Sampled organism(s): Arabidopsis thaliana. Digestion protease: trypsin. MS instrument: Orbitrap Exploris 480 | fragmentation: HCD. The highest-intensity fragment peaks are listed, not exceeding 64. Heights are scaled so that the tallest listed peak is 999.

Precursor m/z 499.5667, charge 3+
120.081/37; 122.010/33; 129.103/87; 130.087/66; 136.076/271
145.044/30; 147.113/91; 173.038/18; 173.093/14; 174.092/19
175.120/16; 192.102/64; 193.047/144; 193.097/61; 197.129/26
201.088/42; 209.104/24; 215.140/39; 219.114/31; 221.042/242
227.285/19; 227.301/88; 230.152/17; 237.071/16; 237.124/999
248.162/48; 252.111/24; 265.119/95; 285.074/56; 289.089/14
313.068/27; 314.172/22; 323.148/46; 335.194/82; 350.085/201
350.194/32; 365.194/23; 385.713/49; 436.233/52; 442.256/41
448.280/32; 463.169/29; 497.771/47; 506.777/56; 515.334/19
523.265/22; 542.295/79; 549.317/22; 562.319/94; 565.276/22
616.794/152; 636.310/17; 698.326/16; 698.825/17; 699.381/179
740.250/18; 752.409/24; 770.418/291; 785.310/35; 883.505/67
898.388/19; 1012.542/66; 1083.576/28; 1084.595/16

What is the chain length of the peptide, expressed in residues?
Length: 13 residues.

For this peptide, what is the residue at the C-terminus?
That is lysine (K).

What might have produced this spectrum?
1) TYC(mmts)AEIAHNISTK 0.99

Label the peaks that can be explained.
129.10 -> y(1)-H2O | 130.09 -> y(1)-NH3 | 136.08 -> Y immonium | 147.11 -> y(1) | 173.09 -> internal AE-CO | 193.05 -> internal C(mmts)A-CO | 201.09 -> internal AE | 209.10 -> internal AH | 221.04 -> internal C(mmts)A | 230.15 -> y(2)-H2O | 237.12 -> a(2) | 248.16 -> y(2) | 252.11 -> internal HN | 265.12 -> b(2) | 285.07 -> internal YC(mmts)-CO | 313.07 -> internal YC(mmts) | 314.17 -> internal AEI | 323.15 -> internal AHN | 335.19 -> y(3) | 350.09 -> internal C(mmts)AE | 350.19 -> y(6)++ | 365.19 -> internal HNI | 385.71 -> y(7)++ | 436.23 -> internal IAHN | 442.26 -> y(8)++ | 448.28 -> y(4) | 463.17 -> internal C(mmts)AEI | 497.77 -> y(9)-H2O++ | 506.78 -> y(9)++ | 542.30 -> y(10)++ | 562.32 -> y(5) | 616.79 -> y(11)++ | 698.33 -> y(12)++ | 698.83 -> y(12)++ isotope | 699.38 -> y(6) | 752.41 -> y(7)-H2O | 770.42 -> y(7) | 883.51 -> y(8) | 1012.54 -> y(9) | 1083.58 -> y(10)

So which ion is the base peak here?
mz=237.124; ion=a(2); description=the first 2 residues (TY), charge 1+, minus CO